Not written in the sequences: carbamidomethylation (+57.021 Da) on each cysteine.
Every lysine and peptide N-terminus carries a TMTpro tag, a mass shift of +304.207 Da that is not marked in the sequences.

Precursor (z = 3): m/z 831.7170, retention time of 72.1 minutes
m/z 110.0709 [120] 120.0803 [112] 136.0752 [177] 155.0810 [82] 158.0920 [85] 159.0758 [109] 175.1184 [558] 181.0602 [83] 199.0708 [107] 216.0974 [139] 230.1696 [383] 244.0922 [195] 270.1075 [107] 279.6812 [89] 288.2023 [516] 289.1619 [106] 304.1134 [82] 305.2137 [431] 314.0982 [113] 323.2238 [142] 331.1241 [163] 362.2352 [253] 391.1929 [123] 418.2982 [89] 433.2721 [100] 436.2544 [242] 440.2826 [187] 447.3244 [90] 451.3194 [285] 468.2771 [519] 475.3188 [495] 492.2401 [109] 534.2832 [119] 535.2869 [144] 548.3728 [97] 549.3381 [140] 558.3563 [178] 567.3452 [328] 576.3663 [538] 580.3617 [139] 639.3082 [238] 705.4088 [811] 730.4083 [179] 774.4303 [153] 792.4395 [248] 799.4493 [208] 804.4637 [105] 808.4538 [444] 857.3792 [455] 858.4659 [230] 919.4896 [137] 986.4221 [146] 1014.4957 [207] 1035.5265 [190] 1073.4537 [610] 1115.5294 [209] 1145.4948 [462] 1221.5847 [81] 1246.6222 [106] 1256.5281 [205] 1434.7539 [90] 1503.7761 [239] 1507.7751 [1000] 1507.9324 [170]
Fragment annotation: 175.1184 = y1 +R | 391.1929 = y3 +SE | 492.2401 = y4 +T | 639.3082 = y5 +F | 857.3792 = y7 +SM | 986.4221 = y8 +E | 1073.4537 = y9 +S | 362.2352 = b1 +G | 475.3188 = b2 +L | 576.3663 = b3 +T | 705.4088 = b4 +E | 792.4395 = b5 +S | 1035.5265 = b7 +QD | 1221.5847 = b9 +AD | 158.0920 = y1-NH3 | 558.3563 = b3-H2O | 774.4303 = b5-H2O | 447.3244 = a2 | 548.3728 = a3 | 304.1134 = internal SES | 331.1241 = internal SQD | 120.0803 = imm. F | 305.2137 = tag ion
Best match: GLTESQDADQASESMFTSER (near certain)
Mods: only the fixed ones; Bond coverage: 14 of 19; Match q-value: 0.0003; Organism: Mus musculus; Measured neutral mass: 2492.129 Da

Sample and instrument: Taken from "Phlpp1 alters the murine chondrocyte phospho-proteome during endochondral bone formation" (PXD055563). organism=Mus musculus. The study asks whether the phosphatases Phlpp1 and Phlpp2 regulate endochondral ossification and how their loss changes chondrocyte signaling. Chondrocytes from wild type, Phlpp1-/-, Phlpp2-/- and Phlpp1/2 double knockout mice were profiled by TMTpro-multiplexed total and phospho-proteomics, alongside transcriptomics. The sample: material: chondrocytes; extract: total protein (unenriched); fraction: 10. The digestion used trypsin. Which instrument? Orbitrap Fusion Lumos.